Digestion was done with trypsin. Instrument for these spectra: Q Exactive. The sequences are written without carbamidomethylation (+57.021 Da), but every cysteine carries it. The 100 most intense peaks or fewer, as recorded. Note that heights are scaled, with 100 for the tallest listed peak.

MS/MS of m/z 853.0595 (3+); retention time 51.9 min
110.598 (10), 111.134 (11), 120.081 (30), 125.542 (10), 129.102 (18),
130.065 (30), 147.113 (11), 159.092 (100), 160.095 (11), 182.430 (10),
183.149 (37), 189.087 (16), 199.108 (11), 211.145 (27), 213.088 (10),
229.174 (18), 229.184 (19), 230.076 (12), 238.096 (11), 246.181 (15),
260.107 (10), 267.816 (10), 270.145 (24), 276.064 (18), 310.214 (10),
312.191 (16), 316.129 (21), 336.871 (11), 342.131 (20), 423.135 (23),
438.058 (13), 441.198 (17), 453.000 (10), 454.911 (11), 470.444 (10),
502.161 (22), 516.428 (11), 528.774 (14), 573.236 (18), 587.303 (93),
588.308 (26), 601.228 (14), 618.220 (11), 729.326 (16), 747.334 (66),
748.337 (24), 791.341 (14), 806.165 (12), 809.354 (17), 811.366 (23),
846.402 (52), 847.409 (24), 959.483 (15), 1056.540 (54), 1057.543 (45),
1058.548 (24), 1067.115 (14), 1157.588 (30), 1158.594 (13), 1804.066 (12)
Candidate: TSVCDFVFEWETPLVCPDEVK
Estimated probability: 0.99
Explained intensity: 76%
Order taken from the database: T1-S2, V3-V7, F8-E11, P17-E19
Matched peaks: immonium F 120.081; y1-H2O 129.102; y1 147.113; immonium W 159.092; immonium W 13C 160.095; internal-PL-CO 183.149; b2 189.087; internal-TP 199.108; internal-PL 211.145; internal-PD 213.088; y2 246.181; internal-VC 260.107; b3-H2O 270.145; internal-CD 276.064; internal-PLV 310.214; internal-TPL 312.191; internal-EW 316.129; internal-PDE 342.131; internal-CDF 423.135; internal-PDEV 441.198; internal-CPDE 502.161; y9++ 528.774; y5 587.303; y5 13C 588.308; y6-H2O 729.326; y6 747.334; y6 13C 748.337; b7-H2O 791.341; b7 809.354; y7 846.402; y7 13C 847.409; y8 959.483; y9 1056.540; y9 13C 1057.543; y9 13C2 1058.548; y10 1157.588; y10 13C 1158.594